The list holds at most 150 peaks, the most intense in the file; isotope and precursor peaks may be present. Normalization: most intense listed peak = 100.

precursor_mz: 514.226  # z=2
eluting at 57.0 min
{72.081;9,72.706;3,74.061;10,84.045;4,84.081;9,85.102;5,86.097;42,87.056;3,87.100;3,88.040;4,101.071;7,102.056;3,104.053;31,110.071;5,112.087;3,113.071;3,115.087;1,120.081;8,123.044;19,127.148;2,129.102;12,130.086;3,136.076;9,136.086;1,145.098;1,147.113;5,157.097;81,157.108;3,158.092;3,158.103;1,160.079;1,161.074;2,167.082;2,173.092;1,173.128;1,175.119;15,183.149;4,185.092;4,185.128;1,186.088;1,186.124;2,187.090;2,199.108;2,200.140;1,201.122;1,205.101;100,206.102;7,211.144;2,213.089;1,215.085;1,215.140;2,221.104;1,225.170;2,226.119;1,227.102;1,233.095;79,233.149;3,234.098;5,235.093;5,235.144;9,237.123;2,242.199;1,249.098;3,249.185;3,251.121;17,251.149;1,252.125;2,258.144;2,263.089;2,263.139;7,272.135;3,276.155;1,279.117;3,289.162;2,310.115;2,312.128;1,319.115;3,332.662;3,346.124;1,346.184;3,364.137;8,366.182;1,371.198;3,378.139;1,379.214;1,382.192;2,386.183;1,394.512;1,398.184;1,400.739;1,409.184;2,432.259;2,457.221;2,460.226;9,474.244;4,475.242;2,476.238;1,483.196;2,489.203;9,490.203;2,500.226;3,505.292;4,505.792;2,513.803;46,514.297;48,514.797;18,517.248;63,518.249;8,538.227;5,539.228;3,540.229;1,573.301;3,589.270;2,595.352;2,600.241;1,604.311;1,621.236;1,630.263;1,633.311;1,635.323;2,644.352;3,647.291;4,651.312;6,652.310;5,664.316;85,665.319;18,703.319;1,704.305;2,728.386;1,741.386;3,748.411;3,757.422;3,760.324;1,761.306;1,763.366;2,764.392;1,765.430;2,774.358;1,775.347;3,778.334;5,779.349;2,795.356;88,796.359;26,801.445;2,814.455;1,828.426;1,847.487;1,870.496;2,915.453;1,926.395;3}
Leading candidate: TMMFGGNNR (confidence 99%)
Chemical formula: C41H66N14O13S2
Explained intensity: 54%
Bonds covered: 7 of 8
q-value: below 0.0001
Measured neutral mass: 1026.437 Da
Order taken from the database: G6-N7
Assigned peaks: [(74.06, "a1"), (87.06, "immonium N"), (104.05, "immonium M"), (112.09, "immonium R-17"), (120.08, "immonium F"), (157.11, "y1-18"), (158.09, "y1-17"), (175.12, "y1"), (205.10, "a2"), (206.10, "a2 iso1"), (215.09, "b2-18"), (233.10, "b2"), (234.10, "b2 iso1"), (235.09, "int. MM-28"), (251.12, "int. MF-28"), (252.13, "int. MF-28 iso1"), (263.09, "int. MM"), (272.14, "y2-17"), (279.12, "int. MF"), (289.16, "y2"), (332.66, "y6^2"), (346.12, "b3-18"), (364.14, "b3"), (398.18, "y7^2"), (460.23, "y4"), (500.23, "y5-17"), (517.25, "y5"), (518.25, "y5 iso1"), (647.29, "y6-17"), (664.32, "y6"), (665.32, "y6 iso1"), (778.33, "y7-17"), (795.36, "y7"), (796.36, "y7 iso1"), (926.40, "y8")]

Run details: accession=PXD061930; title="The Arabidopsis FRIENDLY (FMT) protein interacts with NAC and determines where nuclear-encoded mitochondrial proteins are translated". The sample was sourced from Arabidopsis thaliana. Seedlings grown 8 days in liquid medium, labelled 6 h with 100 µM biotin (optionally 1 h cycloheximide pre-treatment); streptavidin purification of biotinylated proteins, on-bead trypsin digestion; EASY-nLC 1000 with Q Exactive Plus. The sample was digested using trypsin. The mass spectrometer was Q Exactive Plus.